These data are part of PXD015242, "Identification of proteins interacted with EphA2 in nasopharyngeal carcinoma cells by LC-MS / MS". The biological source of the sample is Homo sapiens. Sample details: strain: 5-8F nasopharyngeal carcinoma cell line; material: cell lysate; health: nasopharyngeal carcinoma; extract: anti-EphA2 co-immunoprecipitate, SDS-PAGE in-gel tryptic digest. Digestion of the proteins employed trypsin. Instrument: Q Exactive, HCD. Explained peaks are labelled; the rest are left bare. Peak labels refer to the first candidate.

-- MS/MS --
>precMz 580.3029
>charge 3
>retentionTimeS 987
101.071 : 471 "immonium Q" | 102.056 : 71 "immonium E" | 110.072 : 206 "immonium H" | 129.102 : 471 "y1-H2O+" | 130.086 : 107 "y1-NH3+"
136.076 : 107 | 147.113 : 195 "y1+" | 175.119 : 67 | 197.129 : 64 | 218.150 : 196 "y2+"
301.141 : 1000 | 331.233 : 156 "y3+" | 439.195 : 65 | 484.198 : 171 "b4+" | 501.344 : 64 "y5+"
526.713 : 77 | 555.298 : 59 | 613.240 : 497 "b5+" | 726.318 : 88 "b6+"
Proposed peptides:
* HM(+15.99)QAELQQQQAVLAK (almost certain)
Chemical formula: C73H123N23O24S
Calculated monoisotopic mass: 1737.8832 Da
Explained intensity: 65%
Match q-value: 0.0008
From protein: Sperm-associated antigen 5 (SPAG5, Q96R06)
Residues: 780-794
Observed mass: 1737.887 Da